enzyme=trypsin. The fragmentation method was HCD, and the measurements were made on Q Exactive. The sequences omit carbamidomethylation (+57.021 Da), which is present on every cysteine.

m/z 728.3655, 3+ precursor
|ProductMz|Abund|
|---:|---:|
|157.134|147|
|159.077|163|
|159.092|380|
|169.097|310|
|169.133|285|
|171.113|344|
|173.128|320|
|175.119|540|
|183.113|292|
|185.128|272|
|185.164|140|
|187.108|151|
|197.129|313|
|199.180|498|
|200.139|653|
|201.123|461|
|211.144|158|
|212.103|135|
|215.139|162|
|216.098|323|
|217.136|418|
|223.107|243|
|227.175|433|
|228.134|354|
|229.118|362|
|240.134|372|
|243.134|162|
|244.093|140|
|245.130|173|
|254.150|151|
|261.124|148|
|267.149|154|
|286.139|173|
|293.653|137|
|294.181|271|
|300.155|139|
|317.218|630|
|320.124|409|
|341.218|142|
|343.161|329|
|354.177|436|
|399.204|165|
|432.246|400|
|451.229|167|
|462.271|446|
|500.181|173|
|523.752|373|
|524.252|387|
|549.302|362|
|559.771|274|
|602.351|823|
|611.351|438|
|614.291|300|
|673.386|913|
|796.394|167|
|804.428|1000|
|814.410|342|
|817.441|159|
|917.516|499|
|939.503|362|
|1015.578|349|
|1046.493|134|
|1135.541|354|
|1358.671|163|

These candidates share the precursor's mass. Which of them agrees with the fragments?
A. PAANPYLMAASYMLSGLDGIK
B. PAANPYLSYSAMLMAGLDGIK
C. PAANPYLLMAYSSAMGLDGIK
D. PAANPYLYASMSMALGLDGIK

Answer: B

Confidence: 99%
Identified fragments: 169.097 -> b2, 240.134 -> b3, 286.139 -> int GLD, 317.218 -> y3, 343.161 -> int GLDG, 354.177 -> b4, 432.246 -> y4, 451.229 -> b5, 602.351 -> y6, 614.291 -> b6, 673.386 -> y7, 796.394 -> b8-H2O, 804.428 -> y8, 814.410 -> b8, 917.516 -> y9, 1046.493 -> b10-H2O, 1135.541 -> b11